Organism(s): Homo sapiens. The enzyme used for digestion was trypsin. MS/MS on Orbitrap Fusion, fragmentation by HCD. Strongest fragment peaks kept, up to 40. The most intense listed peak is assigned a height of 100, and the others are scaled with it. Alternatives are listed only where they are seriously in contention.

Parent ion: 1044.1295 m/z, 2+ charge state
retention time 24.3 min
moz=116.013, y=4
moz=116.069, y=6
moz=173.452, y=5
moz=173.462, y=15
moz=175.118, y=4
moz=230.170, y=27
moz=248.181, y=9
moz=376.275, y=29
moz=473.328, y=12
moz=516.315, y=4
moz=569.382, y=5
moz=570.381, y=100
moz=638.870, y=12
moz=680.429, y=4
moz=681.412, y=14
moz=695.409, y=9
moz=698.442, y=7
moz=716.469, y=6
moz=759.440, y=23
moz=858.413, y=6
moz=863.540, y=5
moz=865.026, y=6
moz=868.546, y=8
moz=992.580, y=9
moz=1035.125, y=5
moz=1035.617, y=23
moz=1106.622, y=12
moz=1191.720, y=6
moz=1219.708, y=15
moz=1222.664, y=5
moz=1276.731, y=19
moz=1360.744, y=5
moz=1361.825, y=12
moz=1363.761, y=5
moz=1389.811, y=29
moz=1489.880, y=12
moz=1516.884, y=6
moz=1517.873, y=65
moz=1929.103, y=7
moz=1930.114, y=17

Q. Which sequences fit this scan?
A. (tmt)-EK(tmt)FENLGIQPPK(tmt)
Certainty: 99%

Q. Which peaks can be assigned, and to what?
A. 570.381 -> y3, 1517.873 -> b9, 376.275 -> y1, 1389.811 -> b8, 230.170 -> intact tag, 759.440 -> b9(2+), 1035.617 -> precursor-NH3(2+), 1276.731 -> b7, 1219.708 -> b6, 681.412 -> y4-NH3, 1361.825 -> a8, 1489.880 -> a9, 473.328 -> y2, 638.870 -> b7(2+), 1106.622 -> b5, 992.580 -> b4, 695.409 -> b8(2+), 868.546 -> y6, 698.442 -> y4, 716.469 -> b2, 1191.720 -> a6, 865.026 -> y11(2+), 1035.125 -> precursor-H2O(2+), 863.540 -> b3, 680.429 -> y4-H2O

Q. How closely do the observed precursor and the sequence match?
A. By calculation the m/z is 1044.1270, which means an error of +2.4 ppm.